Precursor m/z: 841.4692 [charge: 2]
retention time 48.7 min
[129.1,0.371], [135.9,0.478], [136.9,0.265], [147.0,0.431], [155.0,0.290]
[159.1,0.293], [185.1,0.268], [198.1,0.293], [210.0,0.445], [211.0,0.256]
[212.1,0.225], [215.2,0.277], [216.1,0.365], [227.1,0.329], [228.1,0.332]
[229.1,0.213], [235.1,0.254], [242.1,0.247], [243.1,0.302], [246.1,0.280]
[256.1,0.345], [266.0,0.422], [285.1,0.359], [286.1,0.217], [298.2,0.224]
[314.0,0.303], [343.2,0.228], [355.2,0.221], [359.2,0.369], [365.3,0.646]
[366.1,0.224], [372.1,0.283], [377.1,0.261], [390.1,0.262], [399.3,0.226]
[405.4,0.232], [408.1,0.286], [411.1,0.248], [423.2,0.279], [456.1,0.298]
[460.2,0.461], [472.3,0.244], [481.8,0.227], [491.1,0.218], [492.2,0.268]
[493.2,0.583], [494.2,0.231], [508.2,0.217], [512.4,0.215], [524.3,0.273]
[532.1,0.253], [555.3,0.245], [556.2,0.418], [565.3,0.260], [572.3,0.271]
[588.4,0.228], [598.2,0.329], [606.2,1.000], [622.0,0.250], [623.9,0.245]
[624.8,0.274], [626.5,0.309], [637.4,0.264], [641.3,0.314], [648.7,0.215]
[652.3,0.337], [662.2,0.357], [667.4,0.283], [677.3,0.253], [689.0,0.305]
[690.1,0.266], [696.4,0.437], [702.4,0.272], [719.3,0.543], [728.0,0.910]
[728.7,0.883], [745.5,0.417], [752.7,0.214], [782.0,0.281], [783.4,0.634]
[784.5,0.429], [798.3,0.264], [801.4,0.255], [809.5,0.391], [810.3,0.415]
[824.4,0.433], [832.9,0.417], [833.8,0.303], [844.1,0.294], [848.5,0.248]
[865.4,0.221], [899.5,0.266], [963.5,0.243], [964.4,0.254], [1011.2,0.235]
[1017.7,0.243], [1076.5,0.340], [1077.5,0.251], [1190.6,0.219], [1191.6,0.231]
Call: VQHQLIDSAAM(ox)ILVK
Confidence: 99%
PTMs: oxidation on M11
Calculated mass: 1680.9233 Da
Backbone bonds with an ion: 10 of 14
From protein: 3-isopropylmalate dehydrogenase (LEU2, P04173)
Position in protein: 219-233
Order not fixed by the main ion series: V1-Q2, S8-M11
Ion assignments:
ion	m/z
y1-H2O	129.1
y1	147.0
b2-H2O	210.0
b2	228.1
y2	246.1
y3	359.2
b3	365.3
b3 isotope	366.1
y4	472.3
b4	493.2
b4 isotope	494.2
b5	606.2
b6-NH3	702.4
b6	719.3
y13++	728.0
y8	848.5
y9	963.5
a9	964.4
y10	1076.5
y10 isotope	1077.5

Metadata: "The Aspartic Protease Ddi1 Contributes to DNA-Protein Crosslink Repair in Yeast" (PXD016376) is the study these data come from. Sample: Saccharomyces cerevisiae. Conditions of this sample: material: chromatin fraction. Protease: trypsin. The mass spectrometer used was Orbitrap Fusion, with HCD as the fragmentation method. Fragments were measured at unit resolution, so match them within 0.5 m/z.